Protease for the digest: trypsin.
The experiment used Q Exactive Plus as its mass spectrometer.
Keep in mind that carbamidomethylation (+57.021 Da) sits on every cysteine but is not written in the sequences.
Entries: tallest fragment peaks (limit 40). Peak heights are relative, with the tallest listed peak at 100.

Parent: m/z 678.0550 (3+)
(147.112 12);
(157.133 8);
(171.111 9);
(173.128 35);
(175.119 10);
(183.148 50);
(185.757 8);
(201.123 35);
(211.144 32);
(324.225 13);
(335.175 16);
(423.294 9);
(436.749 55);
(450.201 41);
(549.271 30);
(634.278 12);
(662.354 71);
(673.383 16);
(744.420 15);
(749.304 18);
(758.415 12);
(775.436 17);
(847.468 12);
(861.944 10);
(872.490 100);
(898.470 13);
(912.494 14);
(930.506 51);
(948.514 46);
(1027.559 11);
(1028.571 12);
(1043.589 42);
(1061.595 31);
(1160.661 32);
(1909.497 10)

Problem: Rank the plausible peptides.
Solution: EVLSPHLATLVPILVN(deam)GMK, 99%

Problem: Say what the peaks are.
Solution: 147.112 (y1), 335.175 (y3), 450.201 (y4), 549.271 (y5), 662.354 (y6), 775.436 (y7), 872.490 (y8), 436.749 (y8(2+)), 847.468 (b8), 948.514 (b9), 1061.595 (b10), 1160.661 (b11), 758.415 (b7-H2O), 930.506 (b9-H2O), 1043.589 (b10-H2O), 201.123 (a2), 183.148 (int. PI-CO), 211.144 (int. PI), 324.225 (int. PIL), 423.294 (int. LVPI)

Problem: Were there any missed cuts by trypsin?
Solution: No.

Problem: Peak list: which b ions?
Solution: b8, b9, b10 and b11.

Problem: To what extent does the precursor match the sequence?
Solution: The calculated value is m/z 678.0552, and the resulting error is -0.3 ppm.

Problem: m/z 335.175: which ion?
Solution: For m/z 335.175, the assignment is y3: the last 3 residues (GMK), charge 1+.